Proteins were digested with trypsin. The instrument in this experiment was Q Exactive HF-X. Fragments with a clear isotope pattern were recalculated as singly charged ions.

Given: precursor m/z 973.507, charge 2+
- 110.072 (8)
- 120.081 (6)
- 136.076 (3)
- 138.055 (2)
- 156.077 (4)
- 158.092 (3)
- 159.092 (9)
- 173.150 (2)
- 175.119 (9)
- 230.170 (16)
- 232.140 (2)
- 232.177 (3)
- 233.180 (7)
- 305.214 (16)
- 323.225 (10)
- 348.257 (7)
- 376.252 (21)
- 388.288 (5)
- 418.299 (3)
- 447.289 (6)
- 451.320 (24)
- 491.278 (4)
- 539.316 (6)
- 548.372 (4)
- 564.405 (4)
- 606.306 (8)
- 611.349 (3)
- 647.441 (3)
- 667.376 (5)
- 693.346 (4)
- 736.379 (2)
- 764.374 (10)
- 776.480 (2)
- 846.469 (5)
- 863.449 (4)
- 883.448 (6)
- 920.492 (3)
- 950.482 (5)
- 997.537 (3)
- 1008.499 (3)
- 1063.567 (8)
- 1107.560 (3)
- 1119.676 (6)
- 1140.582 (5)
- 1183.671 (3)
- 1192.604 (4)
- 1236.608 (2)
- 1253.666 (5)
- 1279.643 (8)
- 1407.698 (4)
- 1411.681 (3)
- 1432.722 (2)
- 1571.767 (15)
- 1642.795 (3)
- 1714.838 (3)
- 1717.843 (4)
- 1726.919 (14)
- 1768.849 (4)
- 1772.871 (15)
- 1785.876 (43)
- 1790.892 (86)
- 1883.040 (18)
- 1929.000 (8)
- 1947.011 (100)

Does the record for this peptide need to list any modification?
Yes, report a TMTpro tag on the N-terminus.

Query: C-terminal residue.
Arginine, written R.

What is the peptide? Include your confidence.
  [+304.2071]-AYQSEISGLWFQGR (confident, 99%)

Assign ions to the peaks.
b1+ (376.252); whole tag (305.214); y1+ (175.119); imm. W (159.092); y11+ (1279.643); y9+ (1063.567); a1+ (348.257); b5+ (883.448); b2+ (539.316); imm. F (120.081); b8+ (1140.582); b9+ (1253.666); b3+ (667.376); y8+ (950.482); y12+ (1407.698); y5+ (693.346); y7+ (863.449); y10+ (1192.604); imm. Y (136.076); y1-NH3+ (158.092); y2+ (232.140)

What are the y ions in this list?
y1, y2, y5, y7, y8, y9, y10, y11 and y12.

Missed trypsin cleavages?
Zero missed sites.

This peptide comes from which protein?
Nesprin-1 isoform X2 (SYNE1, A0A9F5IQ97), residues 4442 to 4455.